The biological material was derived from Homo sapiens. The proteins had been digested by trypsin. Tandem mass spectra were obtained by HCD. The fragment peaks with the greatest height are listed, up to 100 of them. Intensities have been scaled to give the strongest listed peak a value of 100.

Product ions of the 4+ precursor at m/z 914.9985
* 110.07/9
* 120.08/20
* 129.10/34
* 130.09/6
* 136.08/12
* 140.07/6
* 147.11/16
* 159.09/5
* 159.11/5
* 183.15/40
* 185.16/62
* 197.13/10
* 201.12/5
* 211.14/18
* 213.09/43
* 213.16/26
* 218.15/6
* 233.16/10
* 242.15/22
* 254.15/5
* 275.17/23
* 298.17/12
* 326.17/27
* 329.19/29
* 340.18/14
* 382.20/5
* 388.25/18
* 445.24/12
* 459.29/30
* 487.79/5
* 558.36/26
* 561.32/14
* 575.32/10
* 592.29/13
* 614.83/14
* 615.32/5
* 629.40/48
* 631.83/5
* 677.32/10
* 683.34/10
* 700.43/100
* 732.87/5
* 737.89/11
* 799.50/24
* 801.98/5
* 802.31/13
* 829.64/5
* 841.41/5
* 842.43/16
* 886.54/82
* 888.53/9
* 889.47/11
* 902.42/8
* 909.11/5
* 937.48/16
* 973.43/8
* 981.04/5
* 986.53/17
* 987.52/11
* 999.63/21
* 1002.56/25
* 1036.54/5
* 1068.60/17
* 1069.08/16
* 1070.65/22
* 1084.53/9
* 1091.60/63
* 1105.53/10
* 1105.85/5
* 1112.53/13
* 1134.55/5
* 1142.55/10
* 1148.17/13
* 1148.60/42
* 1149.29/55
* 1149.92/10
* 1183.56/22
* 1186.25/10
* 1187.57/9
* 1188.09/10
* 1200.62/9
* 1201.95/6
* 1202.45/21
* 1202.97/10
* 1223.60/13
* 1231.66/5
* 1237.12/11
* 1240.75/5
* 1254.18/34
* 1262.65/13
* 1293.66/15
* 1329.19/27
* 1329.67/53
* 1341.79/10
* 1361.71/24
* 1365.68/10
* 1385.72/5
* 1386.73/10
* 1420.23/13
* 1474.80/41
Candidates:
1) (ac)-VISEYQKLFPDIPIGYSGHETGIAISVAAVALGAK (0.85)
2) something unlisted (0.15)
Calculated mass: 3655.9502 Da | Explained intensity: 42% | Bonds covered: 17 of 34 | Protein's organism: Homo sapiens | Precursor neutral mass: 3655.965 Da | Order not shown by the fragments: V1-F9, P10-I12, P13-I14, G15-E20, G22-I23
Interpreted peaks: 110.07 is imm(H) | 120.08 is imm(F) | 129.10 is y1-H2O | 130.09 is y1-NH3 | 136.08 is imm(Y) | 147.11 is y1 | 201.12 is y2-NH3 | 218.15 is y2 | 242.15 is GIA internal | 275.17 is y3 | 326.17 is PDI internal | 388.25 is y4 | 459.29 is y5 | 558.36 is y6 | 615.32 is b10-H2O 2+ | 629.40 is y7 | 700.43 is y8 | 799.50 is y9 | 886.54 is y10 | 986.53 is y21 2+ | 999.63 is y11 | 1070.65 is y12 | 1091.60 is y23 2+ | 1240.75 is y14 | 1254.18 is y26 2+ | 1329.67 is b24 2+ | 1341.79 is y15